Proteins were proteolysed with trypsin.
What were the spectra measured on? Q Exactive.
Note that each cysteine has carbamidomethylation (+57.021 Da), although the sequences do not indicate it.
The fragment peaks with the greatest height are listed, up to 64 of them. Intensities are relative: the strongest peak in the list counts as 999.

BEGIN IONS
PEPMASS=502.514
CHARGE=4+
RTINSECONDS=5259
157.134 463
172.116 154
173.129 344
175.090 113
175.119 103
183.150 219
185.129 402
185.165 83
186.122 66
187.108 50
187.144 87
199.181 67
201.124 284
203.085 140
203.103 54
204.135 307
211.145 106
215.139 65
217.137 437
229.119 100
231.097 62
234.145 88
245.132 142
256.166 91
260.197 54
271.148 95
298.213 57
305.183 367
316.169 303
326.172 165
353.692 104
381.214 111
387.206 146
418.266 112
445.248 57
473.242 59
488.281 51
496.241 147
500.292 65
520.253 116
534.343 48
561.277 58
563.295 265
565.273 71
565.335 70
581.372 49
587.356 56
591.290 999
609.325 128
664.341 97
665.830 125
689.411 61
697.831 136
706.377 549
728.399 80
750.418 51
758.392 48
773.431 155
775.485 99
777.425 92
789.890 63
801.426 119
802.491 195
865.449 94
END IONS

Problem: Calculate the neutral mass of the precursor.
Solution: Evaluating 4 × (m/z − 1.00728) gives 2006.027 Da.

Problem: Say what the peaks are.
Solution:
ion	m/z
y2+ +GK	204.135
y3+ +T	305.183
y4+ +L	418.266
y5+ +F	565.335
y6+ +Y	728.399
y12++	697.831
y14++ +AI	789.890
b2+ +LA	185.129
b3+ +M	316.169
b5+ +IA	500.292
y2-NH3+	187.108
y4-NH3++	201.124
y12-CH4SO++	665.830
a2+	157.134
internal IAI	298.213
internal AMIA	387.206

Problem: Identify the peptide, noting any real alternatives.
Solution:
- LAMIAISGM[+15.9949]THHYFLTGK (firm, 98%)

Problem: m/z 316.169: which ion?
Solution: That peak, m/z 316.169, is b3+: the first 3 residues (LAM), charge 1+.